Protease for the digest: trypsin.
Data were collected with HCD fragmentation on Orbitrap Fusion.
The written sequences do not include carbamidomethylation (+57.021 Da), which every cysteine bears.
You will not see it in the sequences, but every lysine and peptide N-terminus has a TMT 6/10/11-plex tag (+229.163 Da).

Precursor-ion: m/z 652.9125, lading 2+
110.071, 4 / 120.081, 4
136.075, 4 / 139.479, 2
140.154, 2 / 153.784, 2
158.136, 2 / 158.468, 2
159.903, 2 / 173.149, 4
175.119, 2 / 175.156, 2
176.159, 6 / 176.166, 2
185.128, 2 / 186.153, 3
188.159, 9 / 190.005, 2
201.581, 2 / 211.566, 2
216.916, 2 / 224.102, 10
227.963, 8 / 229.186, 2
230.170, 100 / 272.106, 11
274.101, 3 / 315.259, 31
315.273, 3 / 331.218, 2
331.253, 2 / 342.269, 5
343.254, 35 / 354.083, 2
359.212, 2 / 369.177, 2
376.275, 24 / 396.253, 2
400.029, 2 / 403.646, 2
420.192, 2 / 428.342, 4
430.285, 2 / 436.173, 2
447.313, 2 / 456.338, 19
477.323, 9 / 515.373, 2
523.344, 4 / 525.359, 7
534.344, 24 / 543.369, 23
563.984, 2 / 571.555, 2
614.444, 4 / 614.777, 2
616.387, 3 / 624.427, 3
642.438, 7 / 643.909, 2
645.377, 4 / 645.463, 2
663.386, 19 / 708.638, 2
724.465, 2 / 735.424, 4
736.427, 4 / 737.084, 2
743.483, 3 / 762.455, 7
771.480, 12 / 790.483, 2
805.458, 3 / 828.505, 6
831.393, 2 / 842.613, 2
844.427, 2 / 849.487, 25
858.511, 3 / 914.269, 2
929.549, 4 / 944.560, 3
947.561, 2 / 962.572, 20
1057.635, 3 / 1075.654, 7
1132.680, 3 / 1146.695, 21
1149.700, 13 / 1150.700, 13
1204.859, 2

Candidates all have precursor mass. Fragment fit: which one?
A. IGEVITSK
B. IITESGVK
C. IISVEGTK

C. The counts of b and y ions that match are 4 for A, 6 for B and 14 for C.

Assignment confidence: 99%
Labelled peaks:
376.275  y1 +K
477.323  y2 +T
534.344  y3 +G
663.386  y4 +E
762.455  y5 +V
849.487  y6 +S
962.572  y7 +I
343.254  b1 +I
456.338  b2 +I
543.369  b3 +S
642.438  b4 +V
771.480  b5 +E
828.505  b6 +G
929.549  b7 +T
645.377  y4-H2O
944.560  y7-H2O
525.359  b3-H2O
624.427  b4-H2O
315.259  a1
428.342  a2
515.373  a3
614.444  a4
743.483  a5
643.909  precursor-H2O++
230.170  intact tag